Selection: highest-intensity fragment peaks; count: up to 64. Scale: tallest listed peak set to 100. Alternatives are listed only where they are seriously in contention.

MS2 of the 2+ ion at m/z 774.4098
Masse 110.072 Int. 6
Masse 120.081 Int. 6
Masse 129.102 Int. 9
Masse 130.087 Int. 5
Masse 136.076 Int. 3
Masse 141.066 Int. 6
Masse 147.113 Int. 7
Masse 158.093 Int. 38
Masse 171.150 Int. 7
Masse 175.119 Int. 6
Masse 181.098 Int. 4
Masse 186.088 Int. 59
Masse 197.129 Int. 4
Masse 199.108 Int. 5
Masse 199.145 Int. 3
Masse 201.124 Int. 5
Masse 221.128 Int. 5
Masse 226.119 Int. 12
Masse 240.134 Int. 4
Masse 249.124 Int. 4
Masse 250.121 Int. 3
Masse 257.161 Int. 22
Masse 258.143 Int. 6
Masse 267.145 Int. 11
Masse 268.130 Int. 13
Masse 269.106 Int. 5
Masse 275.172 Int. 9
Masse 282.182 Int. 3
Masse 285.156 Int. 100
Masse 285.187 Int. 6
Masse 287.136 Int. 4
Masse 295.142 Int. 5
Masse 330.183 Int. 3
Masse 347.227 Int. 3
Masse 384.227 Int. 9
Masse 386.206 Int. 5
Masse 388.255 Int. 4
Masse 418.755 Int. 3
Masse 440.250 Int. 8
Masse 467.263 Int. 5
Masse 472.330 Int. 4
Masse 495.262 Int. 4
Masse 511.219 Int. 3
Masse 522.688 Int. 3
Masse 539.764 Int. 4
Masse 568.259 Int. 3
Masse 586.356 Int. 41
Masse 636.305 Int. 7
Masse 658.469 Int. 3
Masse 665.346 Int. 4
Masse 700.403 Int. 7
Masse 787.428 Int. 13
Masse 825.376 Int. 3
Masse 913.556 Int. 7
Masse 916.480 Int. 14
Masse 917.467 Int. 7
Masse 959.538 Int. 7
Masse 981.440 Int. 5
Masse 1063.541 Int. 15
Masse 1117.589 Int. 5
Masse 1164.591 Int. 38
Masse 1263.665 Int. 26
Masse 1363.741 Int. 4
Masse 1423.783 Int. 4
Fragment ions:
mz,ion
120.081,imm. F
129.102,y1-H2O
130.087,y1-NH3
147.113,y1
158.093,a2
171.150,internal VV-CO
181.098,internal PT-H2O
186.088,b2
199.108,internal PT
199.145,internal VV
201.124,internal VT
221.128,internal TF-CO
249.124,internal TF
257.161,a3
258.143,y2-NH3
267.145,b3-H2O
268.130,b3-NH3
275.172,y2
285.156,b3
384.227,b4
388.255,y3
440.250,internal PTIQ
467.263,b5-H2O
586.356,y5
700.403,y6
787.428,y7
916.480,y8
1063.541,y9
1164.591,y10
1263.665,y11
Peptide call: NAVVTFESNPTIQK (confidence 99%)
Mods: none | Theoretical neutral mass: 1546.7991 Da | Precursor mass error: +3.8 ppm | Share of listed intensity explained: 76% | Bonds covered: 11 of 13 | Observed mass: 1546.805 Da | Order not fixed by the main ion series: N1-A2, P10-T11

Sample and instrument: Proteins were digested with trypsin. Dissociation method: HCD.